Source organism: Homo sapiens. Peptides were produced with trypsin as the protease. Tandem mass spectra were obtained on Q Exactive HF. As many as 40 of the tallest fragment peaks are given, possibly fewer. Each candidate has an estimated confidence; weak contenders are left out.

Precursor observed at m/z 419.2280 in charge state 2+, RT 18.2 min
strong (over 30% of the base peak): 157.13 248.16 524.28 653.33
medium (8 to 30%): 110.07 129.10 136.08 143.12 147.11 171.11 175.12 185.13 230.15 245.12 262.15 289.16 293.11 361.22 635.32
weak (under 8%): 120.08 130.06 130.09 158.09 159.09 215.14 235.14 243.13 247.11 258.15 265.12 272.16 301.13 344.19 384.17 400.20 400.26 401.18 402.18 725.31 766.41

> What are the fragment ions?
| m/z | ion |
|---|---|
| 175.12 | y1 +R |
| 262.15 | y2 +S |
| 361.22 | y3 +V |
| 524.28 | y4 +Y |
| 653.33 | y5 +E |
| 766.41 | y6 +L |
| 185.13 | b2 +AL |
| 158.09 | y1-17 |
| 245.12 | y2-17 |
| 344.19 | y3-17 |
| 635.32 | y5-18 |
| 157.13 | a2 |
| 215.14 | int(LE-28) |
| 243.13 | int(LE) |
| 265.12 | int(EY-28) |
| 293.11 | int(EY) |
| 136.08 | imm Y |

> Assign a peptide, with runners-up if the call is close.
ALEYVSR
Conf.: firm, 99%

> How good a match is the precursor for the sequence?
With a calculated m/z of 419.2269, the error comes to +2.7 ppm.

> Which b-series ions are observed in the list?
b2.

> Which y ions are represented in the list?
y1, y2, y3, y4, y5 and y6.